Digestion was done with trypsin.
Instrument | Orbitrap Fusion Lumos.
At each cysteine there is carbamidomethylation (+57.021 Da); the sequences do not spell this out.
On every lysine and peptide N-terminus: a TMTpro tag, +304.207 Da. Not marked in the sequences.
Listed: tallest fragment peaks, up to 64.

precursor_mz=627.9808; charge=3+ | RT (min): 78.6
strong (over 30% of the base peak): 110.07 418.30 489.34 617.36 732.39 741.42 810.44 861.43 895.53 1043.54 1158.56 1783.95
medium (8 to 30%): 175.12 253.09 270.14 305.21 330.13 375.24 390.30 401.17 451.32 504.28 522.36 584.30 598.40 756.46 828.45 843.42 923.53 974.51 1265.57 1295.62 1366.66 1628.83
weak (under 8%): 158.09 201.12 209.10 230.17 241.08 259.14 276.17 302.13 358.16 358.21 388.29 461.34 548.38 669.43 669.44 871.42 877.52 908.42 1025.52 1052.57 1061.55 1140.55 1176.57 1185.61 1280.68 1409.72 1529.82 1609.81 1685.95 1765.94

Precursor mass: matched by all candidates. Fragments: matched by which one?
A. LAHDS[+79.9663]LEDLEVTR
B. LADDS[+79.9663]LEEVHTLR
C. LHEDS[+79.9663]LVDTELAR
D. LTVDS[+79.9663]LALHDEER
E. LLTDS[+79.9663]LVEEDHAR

A: LAHDS[+79.9663]LEDLEVTR. Matched ions (b and y): 13 for A, 3 for B, 2 for C, 2 for D and 2 for E.

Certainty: 0.99
Explained peaks:
* 110.07 = immonium H
* 158.09 = y1-NH3
* 175.12 = y1
* 201.12 = int(VT)
* 209.10 = int(AH)
* 253.09 = int(HD)
* 259.14 = y2-NH3
* 276.17 = y2
* 305.21 = intact tag
* 358.16 = int(LED)
* 358.21 = y3-NH3
* 375.24 = y3
* 390.30 = a1
* 418.30 = b1
* 461.34 = a2
* 489.34 = b2
* 504.28 = y4
* 584.30 = b8-H3PO4^2
* 598.40 = a3
* 617.36 = y5
* 732.39 = y6
* 741.42 = b4
* 810.44 = b5-H3PO4
* 843.42 = y7-H2O
* 861.43 = y7
* 908.42 = b5
* 923.53 = b6-H3PO4
* 974.51 = y8
* 1043.54 = y9-H3PO4
* 1052.57 = b7-H3PO4
* 1158.56 = y10-H3PO4
* 1265.57 = b8
* 1280.68 = b9-H3PO4
* 1295.62 = y11-H3PO4
* 1366.66 = y12-H3PO4
* 1409.72 = b10-H3PO4